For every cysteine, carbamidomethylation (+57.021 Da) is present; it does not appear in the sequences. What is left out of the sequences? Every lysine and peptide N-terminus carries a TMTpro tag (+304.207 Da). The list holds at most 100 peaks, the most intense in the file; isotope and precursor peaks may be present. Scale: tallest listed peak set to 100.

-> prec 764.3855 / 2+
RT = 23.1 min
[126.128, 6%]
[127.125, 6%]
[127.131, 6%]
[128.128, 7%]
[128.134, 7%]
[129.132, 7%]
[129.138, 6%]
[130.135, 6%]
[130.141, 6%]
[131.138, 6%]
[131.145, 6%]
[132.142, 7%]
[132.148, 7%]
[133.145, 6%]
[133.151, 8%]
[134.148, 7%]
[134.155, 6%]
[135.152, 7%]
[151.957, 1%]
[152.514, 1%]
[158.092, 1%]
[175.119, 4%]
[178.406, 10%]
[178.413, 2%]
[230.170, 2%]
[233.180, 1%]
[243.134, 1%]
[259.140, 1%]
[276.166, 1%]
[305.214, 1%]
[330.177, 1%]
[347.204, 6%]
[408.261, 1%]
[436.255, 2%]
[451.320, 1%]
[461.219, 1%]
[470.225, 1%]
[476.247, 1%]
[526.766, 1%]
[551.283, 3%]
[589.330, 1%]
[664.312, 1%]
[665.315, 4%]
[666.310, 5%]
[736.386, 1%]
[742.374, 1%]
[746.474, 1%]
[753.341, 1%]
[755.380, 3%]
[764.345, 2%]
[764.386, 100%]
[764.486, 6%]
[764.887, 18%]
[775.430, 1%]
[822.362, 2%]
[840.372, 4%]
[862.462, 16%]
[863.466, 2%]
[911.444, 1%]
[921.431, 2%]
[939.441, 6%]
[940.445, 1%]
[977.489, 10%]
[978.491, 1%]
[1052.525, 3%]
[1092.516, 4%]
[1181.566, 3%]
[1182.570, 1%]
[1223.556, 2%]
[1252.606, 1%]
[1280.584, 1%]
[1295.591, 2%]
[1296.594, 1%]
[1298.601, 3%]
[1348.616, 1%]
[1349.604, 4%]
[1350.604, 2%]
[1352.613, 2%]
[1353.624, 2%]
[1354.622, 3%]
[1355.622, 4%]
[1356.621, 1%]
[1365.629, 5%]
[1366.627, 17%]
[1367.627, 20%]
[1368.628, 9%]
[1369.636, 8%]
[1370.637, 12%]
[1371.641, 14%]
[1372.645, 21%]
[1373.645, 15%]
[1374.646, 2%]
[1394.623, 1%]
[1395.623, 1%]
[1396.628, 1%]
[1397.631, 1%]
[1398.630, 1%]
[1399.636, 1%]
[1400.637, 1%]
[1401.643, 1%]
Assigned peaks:
175.119 → y1
276.166 → y2
347.204 → y3
476.247 → y4
589.330 → y5
775.430 → y7
862.462 → y8
977.489 → y9
1092.516 → y10
436.255 → b1
551.283 → b2
666.310 → b3
753.341 → b4
840.372 → b5
939.441 → b6
1052.525 → b7
1181.566 → b8
1252.606 → b9
158.092 → y1-NH3
259.140 → y2-NH3
330.177 → y3-NH3
822.362 → b5-H2O
921.431 → b6-H2O
408.261 → a1
911.444 → a6
755.380 → precursor-H2O²⁺
764.386 → precursor²⁺
305.214 → tag ion
126.128 → reporter
127.125 → reporter
127.131 → reporter
128.128 → reporter
128.134 → reporter
129.132 → reporter
129.138 → reporter
130.135 → reporter
130.141 → reporter
131.138 → reporter
131.145 → reporter
132.142 → reporter
132.148 → reporter
133.145 → reporter
133.151 → reporter
134.148 → reporter
134.155 → reporter
135.152 → reporter
764.887 → precursor²⁺ 13C
863.466 → y8 13C
940.445 → b6 13C
978.491 → y9 13C
1182.570 → b8 13C
Shortlist:
  MDDSSVLEATR, 99%
Modifications: only the fixed ones; Calculated mass: 1526.7571 Da; Mass error: -0.4 ppm; Bond coverage: 10 of 10; Measured neutral mass: 1526.756 Da

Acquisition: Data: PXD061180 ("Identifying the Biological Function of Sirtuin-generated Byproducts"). The biological material was derived from Homo sapiens. Sample conditions: strain: HCT116; material: cell lysate; extract: soluble fraction after 48-58 °C heat gradient; multiplexed treatments: water control, O-acetyl-ADP-ribose, ADP-ribose, nicotinamide, NAD, AMP (1 mM each). The enzyme used for digestion was trypsin. The peptide ions were fragmented by HCD; the mass spectrometer was Orbitrap Fusion Lumos.